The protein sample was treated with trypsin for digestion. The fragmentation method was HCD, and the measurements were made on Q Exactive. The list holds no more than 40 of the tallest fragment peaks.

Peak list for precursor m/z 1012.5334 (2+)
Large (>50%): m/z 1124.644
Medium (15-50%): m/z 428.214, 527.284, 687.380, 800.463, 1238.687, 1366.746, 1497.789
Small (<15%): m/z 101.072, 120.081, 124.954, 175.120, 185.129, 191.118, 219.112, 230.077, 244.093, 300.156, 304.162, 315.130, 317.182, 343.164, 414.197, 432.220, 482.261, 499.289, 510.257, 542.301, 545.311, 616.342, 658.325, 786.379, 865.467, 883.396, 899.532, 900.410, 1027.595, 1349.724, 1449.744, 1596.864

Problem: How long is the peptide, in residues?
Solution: 18 residues.

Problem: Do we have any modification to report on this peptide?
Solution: Modifications to report: none.

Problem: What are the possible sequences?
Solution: LADQVMQNPQVLAALQER - 99%

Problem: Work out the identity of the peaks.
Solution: [(101.072, "imm Q"), (175.120, "y1"), (185.129, "b2"), (244.093, "internal-DQ"), (300.156, "b3"), (304.162, "y2"), (315.130, "internal-ADQ"), (343.164, "internal-DQV"), (414.197, "internal-ADQV"), (428.214, "b4"), (432.220, "y3"), (499.289, "a5"), (510.257, "b5-NH3"), (527.284, "b5"), (616.342, "y5"), (658.325, "b6"), (687.380, "y6"), (786.379, "b7"), (800.463, "y7"), (883.396, "b8-NH3"), (899.532, "y8"), (1027.595, "y9"), (1124.644, "y10"), (1238.687, "y11"), (1349.724, "y12-NH3"), (1366.746, "y12"), (1497.789, "y13"), (1596.864, "y14")]

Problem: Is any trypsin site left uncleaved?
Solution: No missed sites.